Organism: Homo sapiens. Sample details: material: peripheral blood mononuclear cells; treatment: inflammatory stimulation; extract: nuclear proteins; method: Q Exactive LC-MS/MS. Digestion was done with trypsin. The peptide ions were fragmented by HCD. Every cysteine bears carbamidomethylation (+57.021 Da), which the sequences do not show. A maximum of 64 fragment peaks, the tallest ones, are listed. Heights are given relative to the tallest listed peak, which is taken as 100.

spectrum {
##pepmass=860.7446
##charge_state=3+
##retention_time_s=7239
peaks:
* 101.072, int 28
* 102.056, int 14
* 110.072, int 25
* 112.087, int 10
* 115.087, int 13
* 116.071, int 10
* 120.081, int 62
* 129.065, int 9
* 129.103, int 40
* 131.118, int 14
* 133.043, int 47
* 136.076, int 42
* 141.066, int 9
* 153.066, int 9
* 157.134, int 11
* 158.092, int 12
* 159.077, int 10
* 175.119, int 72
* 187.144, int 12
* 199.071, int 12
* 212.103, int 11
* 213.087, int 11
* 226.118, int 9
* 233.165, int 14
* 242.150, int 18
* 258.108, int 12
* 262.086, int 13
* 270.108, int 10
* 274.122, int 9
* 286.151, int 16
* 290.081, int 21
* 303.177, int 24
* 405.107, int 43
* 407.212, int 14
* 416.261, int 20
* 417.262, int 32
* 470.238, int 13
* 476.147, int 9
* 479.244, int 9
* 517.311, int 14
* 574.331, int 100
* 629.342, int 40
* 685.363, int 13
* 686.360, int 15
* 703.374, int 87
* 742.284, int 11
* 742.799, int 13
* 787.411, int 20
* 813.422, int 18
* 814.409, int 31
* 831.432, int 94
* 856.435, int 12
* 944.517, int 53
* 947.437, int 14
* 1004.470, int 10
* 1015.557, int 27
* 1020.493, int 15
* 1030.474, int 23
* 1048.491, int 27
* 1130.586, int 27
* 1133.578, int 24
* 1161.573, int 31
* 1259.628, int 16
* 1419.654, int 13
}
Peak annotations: 101.072 imm(Q) | 102.056 imm(E) | 112.087 imm(R-NH3) | 120.081 imm(F) | 133.043 imm(C(cam)) | 141.066 internal GT-H2O | 158.092 y1-NH3 | 159.077 internal GT | 175.119 y1 | 213.087 internal PD | 233.165 a2 | 242.150 internal LQ | 258.108 internal QE | 262.086 internal TC | 270.108 internal PDG | 274.122 internal LC | 286.151 y2-NH3 | 290.081 internal CE | 303.177 y2 | 405.107 internal CEN[+0.9840] | 407.212 y7-H2O++ | 416.261 y3 | 417.262 b3 | 476.147 internal CEN[+0.9840]A | 517.311 y4 | 574.331 y5 | 629.342 b5 | 685.363 y6-H2O | 686.360 b6 | 703.374 y6 | 787.411 b7 | 813.422 y7-H2O | 814.409 y7-NH3 | 831.432 y7 | 944.517 y8 | 947.437 b8 | 1015.557 y9 | 1020.493 a9 | 1030.474 b9-H2O | 1048.491 b9 | 1130.586 y10 | 1133.578 a10 | 1161.573 b10 | 1259.628 y11 | 1419.654 y12
Top candidate: FLRPDGTCTLCEN[+0.9840]ALQEGTLQR
Est. probability: 99%
Other candidates: none in contention
Modifications: deamidation on N13; Formula: C107H174N32O38S2; Precursor error: +0.4 ppm; Share of listed intensity explained: 81%; Protein's organism: Homo sapiens; Observed mass: 2579.212 Da; Stretches of unproven order: F1-R3, P4-D5